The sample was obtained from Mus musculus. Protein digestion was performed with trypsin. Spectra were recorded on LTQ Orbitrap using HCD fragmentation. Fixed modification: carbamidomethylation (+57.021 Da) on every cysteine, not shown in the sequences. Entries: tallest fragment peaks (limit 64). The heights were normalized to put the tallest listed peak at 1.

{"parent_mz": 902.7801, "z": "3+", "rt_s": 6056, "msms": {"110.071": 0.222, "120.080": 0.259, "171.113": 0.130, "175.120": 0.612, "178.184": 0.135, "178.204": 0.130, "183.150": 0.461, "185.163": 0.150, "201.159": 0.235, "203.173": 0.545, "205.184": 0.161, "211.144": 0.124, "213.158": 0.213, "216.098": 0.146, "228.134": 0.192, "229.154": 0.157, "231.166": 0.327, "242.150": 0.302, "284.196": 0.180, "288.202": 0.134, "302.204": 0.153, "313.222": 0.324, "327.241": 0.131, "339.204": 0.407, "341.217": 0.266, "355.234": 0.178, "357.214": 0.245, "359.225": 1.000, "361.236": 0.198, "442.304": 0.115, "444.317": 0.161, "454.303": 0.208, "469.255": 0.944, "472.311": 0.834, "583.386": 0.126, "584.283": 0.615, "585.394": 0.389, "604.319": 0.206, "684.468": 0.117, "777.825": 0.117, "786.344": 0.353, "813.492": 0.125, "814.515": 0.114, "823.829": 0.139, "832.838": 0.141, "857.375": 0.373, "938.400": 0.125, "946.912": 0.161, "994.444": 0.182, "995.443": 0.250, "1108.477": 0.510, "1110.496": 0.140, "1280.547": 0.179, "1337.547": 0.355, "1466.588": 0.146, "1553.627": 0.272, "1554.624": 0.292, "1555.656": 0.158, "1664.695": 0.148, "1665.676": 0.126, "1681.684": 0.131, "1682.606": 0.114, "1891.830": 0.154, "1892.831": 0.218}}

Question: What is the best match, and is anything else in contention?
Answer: [+32.0564]-TVAGIIVEPIQSEGGDNHASDDFFR (high, 90%)

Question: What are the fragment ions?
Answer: 469.255 y3, 584.283 y4, 175.120 y1, 1108.477 y9, 339.204 int(PIQ), 857.375 y7, 1337.547 y12, 786.344 y6, 242.150 int(AGI), 1554.624 y14+i, 1553.627 y14, 341.217 int(VAGI), 120.080 immonium F, 110.071 immonium H, 1892.831 y17+i, 361.236 b4, 228.134 int(VAG), 994.444 y8, 284.196 int(GII), 1280.547 y11, 355.234 int(AGII), 205.184 a2, 1891.830 y17, 1466.588 y13, 832.838 y15-NH3^2, 1681.684 y15

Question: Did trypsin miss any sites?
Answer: Zero missed sites.

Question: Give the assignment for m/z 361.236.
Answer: The ion at m/z 361.236 is b4, corresponding to the first 4 residues (TVAG), charge 1+.